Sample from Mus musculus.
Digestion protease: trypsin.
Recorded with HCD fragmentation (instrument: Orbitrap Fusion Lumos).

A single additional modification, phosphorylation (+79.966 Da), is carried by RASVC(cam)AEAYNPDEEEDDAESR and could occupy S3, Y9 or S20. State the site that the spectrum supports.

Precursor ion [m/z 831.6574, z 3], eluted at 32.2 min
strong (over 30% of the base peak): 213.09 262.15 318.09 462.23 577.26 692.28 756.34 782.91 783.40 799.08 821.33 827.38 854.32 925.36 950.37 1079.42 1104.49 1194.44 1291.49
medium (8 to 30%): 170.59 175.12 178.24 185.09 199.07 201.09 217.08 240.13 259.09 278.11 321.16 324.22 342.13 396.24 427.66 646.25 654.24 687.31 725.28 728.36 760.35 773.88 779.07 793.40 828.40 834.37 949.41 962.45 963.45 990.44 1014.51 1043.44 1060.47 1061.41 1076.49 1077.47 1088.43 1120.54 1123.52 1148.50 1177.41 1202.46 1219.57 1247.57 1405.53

Take b6 at 725.28, b7 at 854.32 and b8 at 925.36: this evidence fits S3 and not Y9. On the basis of y4 at 462.23, b8 at 925.36 and y11 at 1291.49, the site that fits is S3, not S20. The modification is placed on S3, which gives RAS(ph)VC(cam)AEAYNPDEEEDDAESR.

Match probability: 99%
Fragment ions: {"y1": 175.12, "PD-CO internal": 185.09, "ES-H2O internal": 199.07, "AE internal": 201.09, "PD internal": 213.09, "ES internal": 217.08, "EE internal": 259.09, "y2": 262.15, "YN internal": 278.11, "PDE internal": 342.13, "b4-H3PO4": 396.24, "b7 2+": 427.66, "y4": 462.23, "y5": 577.26, "y11 2+": 646.25, "b5": 654.24, "y6": 692.28, "b6": 725.28, "b7-H3PO4": 756.34, "y7": 821.33, "b8-H3PO4": 827.38, "b7": 854.32, "b8": 925.36, "y8": 950.37, "b9-H3PO4": 990.44, "y9-H2O": 1061.41, "y9": 1079.42, "b9": 1088.43, "b10-H3PO4": 1104.49, "y10-NH3": 1177.41, "y10": 1194.44, "b10": 1202.46, "y11": 1291.49, "y12": 1405.53}